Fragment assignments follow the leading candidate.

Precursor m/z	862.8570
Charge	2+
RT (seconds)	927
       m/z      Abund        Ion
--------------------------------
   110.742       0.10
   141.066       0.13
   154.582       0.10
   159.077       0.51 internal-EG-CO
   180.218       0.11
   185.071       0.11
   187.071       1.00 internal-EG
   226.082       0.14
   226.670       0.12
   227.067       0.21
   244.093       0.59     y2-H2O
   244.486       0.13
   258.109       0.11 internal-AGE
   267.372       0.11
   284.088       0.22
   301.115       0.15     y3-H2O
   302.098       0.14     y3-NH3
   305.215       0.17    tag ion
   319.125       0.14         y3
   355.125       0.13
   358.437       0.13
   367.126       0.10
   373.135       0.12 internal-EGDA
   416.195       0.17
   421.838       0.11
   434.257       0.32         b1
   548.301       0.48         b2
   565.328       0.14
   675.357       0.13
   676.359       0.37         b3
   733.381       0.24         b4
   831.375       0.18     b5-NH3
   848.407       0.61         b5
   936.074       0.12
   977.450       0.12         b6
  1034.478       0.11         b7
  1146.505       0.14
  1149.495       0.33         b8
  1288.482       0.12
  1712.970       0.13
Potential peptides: {"[+304.2071]-ENQGDEGDAGEGEN": "firm"}
PTMs: a TMTpro tag on the N-terminus | Formula: C60[13C]7H102N18[15N]2O33 | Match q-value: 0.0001 | From protein: 14-3-3 protein beta/alpha (YWHAB, P31946) | Protein positions: 233-246 | Precursor neutral mass: 1723.699 Da | Specificity: one end was not made by the enzyme | Stretches of unproven order: A9-E11, G12-N14

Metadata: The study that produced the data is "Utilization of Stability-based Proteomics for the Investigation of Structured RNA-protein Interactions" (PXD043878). The sample analysed here came from Homo sapiens. Conditions of this sample: strain: LNCaP; material: nuclear lysate. Proteolytic enzyme: trypsin. Acquired on Orbitrap Exploris 480 with HCD.